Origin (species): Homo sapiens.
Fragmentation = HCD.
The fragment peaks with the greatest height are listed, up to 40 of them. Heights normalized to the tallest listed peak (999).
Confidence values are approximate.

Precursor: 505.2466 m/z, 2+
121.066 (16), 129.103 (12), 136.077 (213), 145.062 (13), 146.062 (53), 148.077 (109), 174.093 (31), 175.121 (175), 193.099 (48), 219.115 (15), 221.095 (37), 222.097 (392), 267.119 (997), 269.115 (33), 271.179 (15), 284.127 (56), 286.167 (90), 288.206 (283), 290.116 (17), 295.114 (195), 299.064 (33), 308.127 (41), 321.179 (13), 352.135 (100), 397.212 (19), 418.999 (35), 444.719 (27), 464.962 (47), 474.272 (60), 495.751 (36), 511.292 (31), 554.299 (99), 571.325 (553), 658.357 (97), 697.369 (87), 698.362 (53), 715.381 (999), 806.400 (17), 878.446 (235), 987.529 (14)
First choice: MYGSPGELR
Confidence in the match: 0.99
Modified residues: none
Monoisotopic mass: 1008.4699 Da
Backbone bonds with an ion: 7 of 8
Protein's organism: Homo sapiens
Fragment annotation: immonium Y at 136.077, int(GS) at 145.062, y1 at 175.121, int(YG-CO) at 193.099, int(YG) at 221.095, a2 at 267.119, y2-NH3 at 271.179, int(PGE) at 284.127, y5++ at 286.167, y2 at 288.206, int(YGS-H2O) at 290.116, b2 at 295.114, int(YGS) at 308.127, b3 at 352.135, int(PGEL) at 397.212, y4 at 474.272, y5-NH3 at 554.299, y5 at 571.325, y6 at 658.357, y7-H2O at 697.369, y7 at 715.381, y8 at 878.446